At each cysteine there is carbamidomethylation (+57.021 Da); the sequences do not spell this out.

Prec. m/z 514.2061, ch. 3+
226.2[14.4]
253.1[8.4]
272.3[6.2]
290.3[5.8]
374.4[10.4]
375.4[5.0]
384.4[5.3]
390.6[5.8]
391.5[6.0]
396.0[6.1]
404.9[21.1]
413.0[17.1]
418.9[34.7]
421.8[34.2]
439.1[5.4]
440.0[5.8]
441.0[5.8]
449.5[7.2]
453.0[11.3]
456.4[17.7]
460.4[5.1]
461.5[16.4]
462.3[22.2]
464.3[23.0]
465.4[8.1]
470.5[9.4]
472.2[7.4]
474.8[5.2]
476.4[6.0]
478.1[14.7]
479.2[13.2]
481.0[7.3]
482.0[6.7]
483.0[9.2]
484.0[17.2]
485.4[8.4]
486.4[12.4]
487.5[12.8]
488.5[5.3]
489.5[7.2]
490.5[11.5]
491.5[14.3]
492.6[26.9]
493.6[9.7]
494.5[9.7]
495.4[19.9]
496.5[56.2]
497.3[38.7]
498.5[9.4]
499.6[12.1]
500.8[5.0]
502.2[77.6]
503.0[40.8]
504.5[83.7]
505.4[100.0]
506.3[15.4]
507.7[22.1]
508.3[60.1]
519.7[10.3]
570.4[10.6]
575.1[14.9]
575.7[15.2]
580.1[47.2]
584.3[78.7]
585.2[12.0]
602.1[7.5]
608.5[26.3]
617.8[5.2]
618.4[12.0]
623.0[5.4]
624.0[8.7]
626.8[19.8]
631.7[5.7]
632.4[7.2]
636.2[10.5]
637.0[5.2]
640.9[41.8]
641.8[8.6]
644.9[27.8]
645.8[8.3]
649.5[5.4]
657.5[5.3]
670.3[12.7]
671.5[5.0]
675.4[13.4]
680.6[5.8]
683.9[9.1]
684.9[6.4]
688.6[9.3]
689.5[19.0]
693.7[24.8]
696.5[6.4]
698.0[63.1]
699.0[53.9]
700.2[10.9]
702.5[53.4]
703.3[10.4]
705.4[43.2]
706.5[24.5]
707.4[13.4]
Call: HDNCGDHSDELNK - 99%
PTMs: only the fixed ones | Elemental formula: C59H89N21O26S | Calculated mass: 1539.6008 Da | Matched intensity: 26% | Bond coverage: 10 of 12 | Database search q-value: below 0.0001 | Observed mass: 1539.596 Da
Fragment ions: b10²⁺ or b5 584.3, b12²⁺ 698.0, y12²⁺ 702.5, y6 705.4, b11²⁺ 640.9, b7²⁺ 418.9, y7²⁺ 421.8, y11²⁺ 644.9, y6 iso1 706.5, b8²⁺ 462.3, y9²⁺ 507.7, y5 618.4, y3 374.4, b9²⁺ 519.7, b2 253.1

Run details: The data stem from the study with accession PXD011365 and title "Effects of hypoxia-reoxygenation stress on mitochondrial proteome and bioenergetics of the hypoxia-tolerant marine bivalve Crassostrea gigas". The material is from Magallana gigas. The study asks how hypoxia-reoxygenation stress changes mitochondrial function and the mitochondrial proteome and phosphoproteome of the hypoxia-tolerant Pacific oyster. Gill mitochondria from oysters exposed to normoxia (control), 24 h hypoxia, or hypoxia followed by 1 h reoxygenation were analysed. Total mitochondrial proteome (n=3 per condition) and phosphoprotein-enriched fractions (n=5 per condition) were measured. For digestion, trypsin was used. Expect fragment mass errors of up to 0.5 m/z.